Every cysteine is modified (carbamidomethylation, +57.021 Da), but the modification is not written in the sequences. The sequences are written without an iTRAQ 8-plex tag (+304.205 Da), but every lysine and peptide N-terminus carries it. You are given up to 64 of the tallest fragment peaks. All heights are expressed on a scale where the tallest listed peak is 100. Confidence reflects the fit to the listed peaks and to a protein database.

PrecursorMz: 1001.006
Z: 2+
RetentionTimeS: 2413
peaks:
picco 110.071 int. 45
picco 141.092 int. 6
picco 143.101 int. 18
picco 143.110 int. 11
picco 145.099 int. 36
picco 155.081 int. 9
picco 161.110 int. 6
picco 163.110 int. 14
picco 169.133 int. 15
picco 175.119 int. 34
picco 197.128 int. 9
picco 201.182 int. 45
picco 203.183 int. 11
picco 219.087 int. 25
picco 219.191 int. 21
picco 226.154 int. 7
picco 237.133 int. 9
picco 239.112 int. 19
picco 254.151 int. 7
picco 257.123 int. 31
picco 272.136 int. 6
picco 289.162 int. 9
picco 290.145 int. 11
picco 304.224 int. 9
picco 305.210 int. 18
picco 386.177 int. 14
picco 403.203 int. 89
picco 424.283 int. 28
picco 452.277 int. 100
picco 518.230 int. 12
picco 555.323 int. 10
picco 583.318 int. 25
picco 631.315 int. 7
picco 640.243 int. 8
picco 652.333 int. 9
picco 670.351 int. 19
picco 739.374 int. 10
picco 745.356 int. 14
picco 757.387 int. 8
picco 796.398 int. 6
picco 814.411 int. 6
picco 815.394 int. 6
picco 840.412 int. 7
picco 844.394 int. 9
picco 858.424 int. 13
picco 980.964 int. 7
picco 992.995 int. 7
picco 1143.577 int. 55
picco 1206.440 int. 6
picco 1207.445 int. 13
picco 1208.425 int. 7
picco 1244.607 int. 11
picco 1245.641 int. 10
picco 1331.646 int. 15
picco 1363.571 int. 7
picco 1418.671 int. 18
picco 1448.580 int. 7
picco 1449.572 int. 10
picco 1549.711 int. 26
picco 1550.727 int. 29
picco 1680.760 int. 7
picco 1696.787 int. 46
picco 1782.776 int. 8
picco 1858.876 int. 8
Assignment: FMSSTPTTVNLDNNR
How sure: 99%
Calculated mass: 1999.9940 Da | Backbone bonds with an ion: 11 of 14 | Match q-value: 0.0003 | Organism: Penaeus vannamei | Measured neutral mass: 1999.997 Da | Residues whose order the peaks leave open: P6-V9
Ions assigned: 175.119 is y1 | 272.136 is y2-NH3 | 289.162 is y2 | 305.210 is whole tag | 386.177 is y3-NH3 | 403.203 is y3 | 424.283 is a1 | 452.277 is b1 | 518.230 is y4 | 555.323 is a2 | 583.318 is b2 | 631.315 is y5 | 652.333 is b3-H2O | 670.351 is b3 | 739.374 is b4-H2O | 745.356 is y6 | 757.387 is b4 | 840.412 is b5-H2O | 858.424 is b5 | 1143.577 is y10 | 1244.607 is y11 | 1331.646 is y12 | 1418.671 is y13 | 1549.711 is y14 | 1550.727 is y14 isotope

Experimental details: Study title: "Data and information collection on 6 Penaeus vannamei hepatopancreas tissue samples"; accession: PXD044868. Biological source: Penaeus vannamei. Conditions of this sample: material: hepatopancreas; treatment: white spot syndrome virus infection; time: 12 h post infection. Proteolytic enzyme: trypsin. Instrument used: Q Exactive HF.